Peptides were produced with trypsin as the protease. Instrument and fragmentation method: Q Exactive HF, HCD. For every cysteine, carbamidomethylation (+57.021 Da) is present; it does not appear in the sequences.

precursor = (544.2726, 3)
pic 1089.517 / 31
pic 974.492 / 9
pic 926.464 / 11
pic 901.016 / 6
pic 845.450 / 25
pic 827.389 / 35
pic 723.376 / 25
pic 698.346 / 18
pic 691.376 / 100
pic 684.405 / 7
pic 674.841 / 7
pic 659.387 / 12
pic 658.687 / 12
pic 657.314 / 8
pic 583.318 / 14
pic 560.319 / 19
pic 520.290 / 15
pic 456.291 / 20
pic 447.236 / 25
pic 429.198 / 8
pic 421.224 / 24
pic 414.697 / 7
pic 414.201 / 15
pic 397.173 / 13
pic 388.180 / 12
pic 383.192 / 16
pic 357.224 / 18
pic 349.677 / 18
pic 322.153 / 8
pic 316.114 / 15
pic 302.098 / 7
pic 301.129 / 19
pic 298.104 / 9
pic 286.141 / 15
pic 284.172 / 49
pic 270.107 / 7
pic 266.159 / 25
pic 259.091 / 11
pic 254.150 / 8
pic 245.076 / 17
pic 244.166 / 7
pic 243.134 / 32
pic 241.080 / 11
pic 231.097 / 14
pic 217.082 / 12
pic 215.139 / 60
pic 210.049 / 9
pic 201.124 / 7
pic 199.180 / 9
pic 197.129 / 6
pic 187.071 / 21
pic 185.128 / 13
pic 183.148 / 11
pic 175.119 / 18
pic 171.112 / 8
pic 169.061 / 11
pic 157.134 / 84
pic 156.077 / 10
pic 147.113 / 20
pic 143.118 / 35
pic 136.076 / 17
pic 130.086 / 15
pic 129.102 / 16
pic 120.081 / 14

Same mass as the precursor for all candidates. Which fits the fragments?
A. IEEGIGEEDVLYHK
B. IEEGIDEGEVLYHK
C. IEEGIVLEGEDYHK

Candidate B: IEEGIDEGEVLYHK.

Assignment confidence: confident, 99%
Matched peaks: 129.102 y1-H2O+; 130.086 y1-NH3+; 136.076 imm(Y); 147.113 y1+; 215.139 a2+; 243.134 b2+; 266.159 y2-H2O+; 284.172 y2+; 286.141 internal GID; 298.104 internal EEG-H2O; 302.098 internal DEG; 316.114 internal EEG; 429.198 b4+; 447.236 y3+; 560.319 y4+; 657.314 b6+; 659.387 y5+; 845.450 y7+; 974.492 y8+; 1089.517 y9+